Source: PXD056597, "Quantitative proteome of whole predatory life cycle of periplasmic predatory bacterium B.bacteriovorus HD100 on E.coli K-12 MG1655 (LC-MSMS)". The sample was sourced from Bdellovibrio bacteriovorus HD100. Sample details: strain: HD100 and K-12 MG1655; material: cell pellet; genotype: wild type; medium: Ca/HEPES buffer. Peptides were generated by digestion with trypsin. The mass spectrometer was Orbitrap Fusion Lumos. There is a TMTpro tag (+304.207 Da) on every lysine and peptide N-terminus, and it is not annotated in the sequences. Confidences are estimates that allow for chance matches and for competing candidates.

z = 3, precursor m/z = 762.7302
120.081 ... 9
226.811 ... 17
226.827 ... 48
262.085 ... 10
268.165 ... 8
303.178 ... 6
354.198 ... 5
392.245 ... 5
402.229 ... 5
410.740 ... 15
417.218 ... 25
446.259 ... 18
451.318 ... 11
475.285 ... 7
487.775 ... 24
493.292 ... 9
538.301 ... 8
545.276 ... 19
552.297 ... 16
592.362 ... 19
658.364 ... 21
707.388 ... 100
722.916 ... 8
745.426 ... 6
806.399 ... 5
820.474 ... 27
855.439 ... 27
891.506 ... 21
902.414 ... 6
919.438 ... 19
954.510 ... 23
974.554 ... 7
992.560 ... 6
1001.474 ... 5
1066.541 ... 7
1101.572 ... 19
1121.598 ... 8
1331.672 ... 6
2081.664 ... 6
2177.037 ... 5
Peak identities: 303.178 -> y2 +QR; 417.218 -> y3 +N; 545.276 -> y4 +Q; 658.364 -> y5 +I; 919.438 -> y7 +NM[Oxidation]; 392.245 -> b1 +S; 493.292 -> b2 +T; 592.362 -> b3 +V; 707.388 -> b4 +D; 820.474 -> b5 +L; 891.506 -> b6 +A; 992.560 -> b7 +T; 1121.598 -> b8 +E; 855.439 -> y7-64; 902.414 -> y7-17; 954.510 -> y8-64; 1001.474 -> y8-17; 1101.572 -> y9-64; 1331.672 -> y11-64; 475.285 -> b2-18; 974.554 -> b7-18; 262.085 -> int NM[Oxidation]; 120.081 -> imm(F)
Proposed sequence: STVDLATEFVNM[Oxidation]IQNQR
How sure: 99%
PTMs: oxidation on M12 | Formula: C91[13C]7H161N25[15N]2O33S | Backbone bonds with an ion: 13 of 16 | Source protein: Flagellar hook protein FlgE (flgE, Q6MHY9) | Position in protein: 387-403 | Residues the ladder does not order: F9-V10, N11-M12, Q16-R17